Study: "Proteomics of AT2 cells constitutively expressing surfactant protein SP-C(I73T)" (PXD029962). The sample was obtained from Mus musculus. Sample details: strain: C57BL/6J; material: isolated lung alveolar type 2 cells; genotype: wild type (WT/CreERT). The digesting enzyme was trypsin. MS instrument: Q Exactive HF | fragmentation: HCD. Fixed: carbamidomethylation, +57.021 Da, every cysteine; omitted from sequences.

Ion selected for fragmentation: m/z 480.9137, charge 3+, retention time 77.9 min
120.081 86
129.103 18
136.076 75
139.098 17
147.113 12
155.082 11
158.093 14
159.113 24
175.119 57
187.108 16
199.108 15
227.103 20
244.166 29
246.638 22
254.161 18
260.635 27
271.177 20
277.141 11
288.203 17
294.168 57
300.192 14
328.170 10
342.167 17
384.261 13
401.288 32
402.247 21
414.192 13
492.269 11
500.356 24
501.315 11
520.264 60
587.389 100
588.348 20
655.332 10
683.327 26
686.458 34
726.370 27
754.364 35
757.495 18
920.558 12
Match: EAFDRSFSVNLR (confidence 90%)
Elemental formula: C63H97N19O20
Theoretical neutral mass: 1439.7157 Da
Error: +2.5 ppm
Share of listed intensity explained: 23%
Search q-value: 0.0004
From protein: Carbonyl reductase [NADPH] 2 (Cbr2, P08074)
Position in protein: 98-109
Organism: Mus musculus
Observed mass: 1439.719 Da
Stretches of unproven order: E1-F7
Explained peaks: 175.119 y1 | 288.203 y2 | 402.247 y3 | 501.315 y4 | 588.348 y5 | 158.093 y1-17 | 271.177 y2-17 | 120.081 Imm-F
Apparently also in the isolation window: RHPEYAVSVLLR, 3+, precursor 480.61. Ions: 294.168 b2 | 401.288 y3 | 500.356 y4 | 520.264 b4 | 587.389 y5 | 683.327 b5 | 686.458 y6 | 754.364 b6 | 757.495 y7 | 920.558 y8